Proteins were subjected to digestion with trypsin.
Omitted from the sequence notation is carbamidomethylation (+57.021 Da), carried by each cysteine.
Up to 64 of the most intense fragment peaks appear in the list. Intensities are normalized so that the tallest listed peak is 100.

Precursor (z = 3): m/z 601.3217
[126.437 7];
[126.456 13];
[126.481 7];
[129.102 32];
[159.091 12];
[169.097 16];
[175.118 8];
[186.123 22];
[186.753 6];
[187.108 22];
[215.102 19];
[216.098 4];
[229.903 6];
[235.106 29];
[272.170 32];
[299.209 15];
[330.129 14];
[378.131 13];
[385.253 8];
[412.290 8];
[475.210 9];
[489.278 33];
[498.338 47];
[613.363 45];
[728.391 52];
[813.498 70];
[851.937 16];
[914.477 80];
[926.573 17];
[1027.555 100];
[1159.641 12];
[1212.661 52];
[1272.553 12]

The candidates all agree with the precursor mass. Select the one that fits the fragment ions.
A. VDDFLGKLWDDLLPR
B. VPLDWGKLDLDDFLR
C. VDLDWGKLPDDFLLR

Candidate A, VDDFLGKLWDDLLPR.

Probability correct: 99%
Ions assigned: 1027.555 (y8), 914.477 (y7), 1212.661 (y10), 728.391 (y6), 498.338 (y4), 613.363 (y5), 272.170 (y2), 186.123 (internal GK), 187.108 (a2), 215.102 (b2), 851.937 (y14²⁺), 299.209 (internal LGK), 330.129 (b3), 378.131 (internal DDF), 159.091 (Imm-W), 385.253 (y3), 175.118 (y1), 412.290 (internal LGKL)